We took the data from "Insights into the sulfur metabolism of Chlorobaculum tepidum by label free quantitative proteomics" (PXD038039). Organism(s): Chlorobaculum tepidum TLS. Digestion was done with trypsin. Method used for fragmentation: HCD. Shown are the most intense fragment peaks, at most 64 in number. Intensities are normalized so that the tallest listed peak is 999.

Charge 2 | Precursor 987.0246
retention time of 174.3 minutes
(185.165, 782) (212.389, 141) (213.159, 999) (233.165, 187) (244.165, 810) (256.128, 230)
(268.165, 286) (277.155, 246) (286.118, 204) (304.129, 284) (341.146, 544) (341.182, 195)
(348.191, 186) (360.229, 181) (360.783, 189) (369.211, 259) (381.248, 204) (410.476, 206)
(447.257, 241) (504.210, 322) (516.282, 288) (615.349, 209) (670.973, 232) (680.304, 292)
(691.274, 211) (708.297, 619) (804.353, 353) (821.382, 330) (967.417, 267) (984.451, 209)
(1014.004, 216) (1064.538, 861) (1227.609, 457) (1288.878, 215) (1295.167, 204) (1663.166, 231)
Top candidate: VLFSSVLYPENYGFIPK
Reliability: high, 90%
Chemical formula: C97H141N19O25; Precursor mass error: +0.0 ppm; Matched intensity: 57%; Bonds covered: 6 of 16; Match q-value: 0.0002; Protein's organism: Chlorobaculum tepidum; Stretches of unproven order: V1-L2, S5-L7, P9-I15, P16-K17
Fragment assignments:
* 185.165 = a2
* 213.159 = b2
* 244.165 = y2
* 277.155 = internal LY
* 341.146 = internal PEN
* 348.191 = internal LFS
* 360.229 = b3
* 447.257 = b4
* 504.210 = internal YPEN
* 516.282 = b5-H2O
* 615.349 = b6-H2O
* 708.297 = internal PENYGF
* 1064.538 = y9
* 1227.609 = y10